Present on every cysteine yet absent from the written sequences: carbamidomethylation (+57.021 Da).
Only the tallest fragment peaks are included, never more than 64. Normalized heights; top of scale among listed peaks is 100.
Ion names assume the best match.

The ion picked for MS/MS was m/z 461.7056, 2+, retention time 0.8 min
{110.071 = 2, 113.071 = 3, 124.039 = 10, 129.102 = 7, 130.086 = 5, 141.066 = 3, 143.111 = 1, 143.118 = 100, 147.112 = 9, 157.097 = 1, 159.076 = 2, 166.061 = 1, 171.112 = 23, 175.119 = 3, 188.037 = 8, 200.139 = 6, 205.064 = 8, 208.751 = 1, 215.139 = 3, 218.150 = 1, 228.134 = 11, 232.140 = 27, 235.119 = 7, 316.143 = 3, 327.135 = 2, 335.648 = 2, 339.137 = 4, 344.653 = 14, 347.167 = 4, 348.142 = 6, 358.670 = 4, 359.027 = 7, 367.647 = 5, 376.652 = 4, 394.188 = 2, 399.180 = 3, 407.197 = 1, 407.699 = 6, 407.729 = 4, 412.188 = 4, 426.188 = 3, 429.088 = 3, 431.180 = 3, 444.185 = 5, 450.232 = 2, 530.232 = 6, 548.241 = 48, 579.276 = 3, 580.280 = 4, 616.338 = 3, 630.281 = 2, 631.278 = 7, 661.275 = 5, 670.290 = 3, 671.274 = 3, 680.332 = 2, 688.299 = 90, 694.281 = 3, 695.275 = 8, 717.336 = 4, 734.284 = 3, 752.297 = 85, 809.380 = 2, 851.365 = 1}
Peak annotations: 175.119 (y1 +R) | 232.140 (y2 +G) | 347.167 (y3 +D) | 548.241 (y5 +SN) | 695.275 (y6 +M[+15.9949]) | 348.142 (y6++) | 752.297 (y7 +G) | 376.652 (y7++) | 851.365 (y8 +V) | 426.188 (y8++) | 171.112 (b2 +AV) | 228.134 (b3 +G) | 530.232 (y5-H2O) | 631.278 (y6-CH4SO) | 316.143 (y6-CH4SO++) | 339.137 (y6-H2O++) | 688.299 (y7-CH4SO) | 734.284 (y7-H2O) | 344.653 (y7-CH4SO++) | 367.647 (y7-H2O++) | 394.188 (y8-CH4SO++) | 444.185 (b5-H2O) | 143.118 (a2) | 200.139 (a3) | 129.102 (int(VG-CO)) | 157.097 (int(VG)) | 205.064 (int(GM[+15.9949]))
Sequence: AVGM[+15.9949]SNDGR
Assignment confidence: 0.99
Chemical formula: C34H59N13O15S
Precursor error: -0.8 ppm
Intensity explained: 78%
Bond coverage: 7 of 8
From protein: Serine/threonine-protein kinase WNK1 (WNK1, Q9H4A3)
Neutral mass: 921.397 Da

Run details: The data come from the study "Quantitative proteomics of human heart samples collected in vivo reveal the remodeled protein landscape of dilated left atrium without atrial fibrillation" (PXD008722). The biological material was derived from Homo sapiens. Conditions of this sample: material: right atrium biopsy; clinical group: mitral valve regurgitation; fraction: 9. The sample was digested using trypsin. The instrument was Q Exactive, and the fragmentation method was HCD.